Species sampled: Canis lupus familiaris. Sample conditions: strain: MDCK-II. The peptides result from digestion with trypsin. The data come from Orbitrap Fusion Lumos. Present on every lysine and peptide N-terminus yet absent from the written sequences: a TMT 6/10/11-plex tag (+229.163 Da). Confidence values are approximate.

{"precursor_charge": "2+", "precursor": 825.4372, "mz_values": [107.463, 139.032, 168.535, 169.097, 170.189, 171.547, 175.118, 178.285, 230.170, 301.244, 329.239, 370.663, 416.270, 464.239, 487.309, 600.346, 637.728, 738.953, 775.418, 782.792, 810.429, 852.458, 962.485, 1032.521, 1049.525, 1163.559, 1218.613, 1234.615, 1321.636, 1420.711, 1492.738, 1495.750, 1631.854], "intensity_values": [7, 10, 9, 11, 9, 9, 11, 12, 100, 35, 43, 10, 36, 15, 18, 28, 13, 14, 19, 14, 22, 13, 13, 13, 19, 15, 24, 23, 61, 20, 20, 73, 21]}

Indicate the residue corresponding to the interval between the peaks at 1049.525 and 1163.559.
The spacing comes out at 114.034. That corresponds to asparagine (N), residue mass 114.043.

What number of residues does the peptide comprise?
It contains 15 residues.

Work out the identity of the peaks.
  175.12 y1
  600.35 y6
  962.49 y10
  1049.53 y11
  1163.56 y12
  1234.62 y13
  1321.64 y14
  329.24 b1
  416.27 b2
  487.31 b3
  775.42 b6
  1218.61 b11
  1032.52 b9-H2O
  301.24 a1
  169.10 PA internal
  230.17 whole tag

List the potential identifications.
VSANSSTSSPALGSR - confident

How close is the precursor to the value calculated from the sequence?
m/z calculated: 825.4364. Resulting error: +0.9 ppm.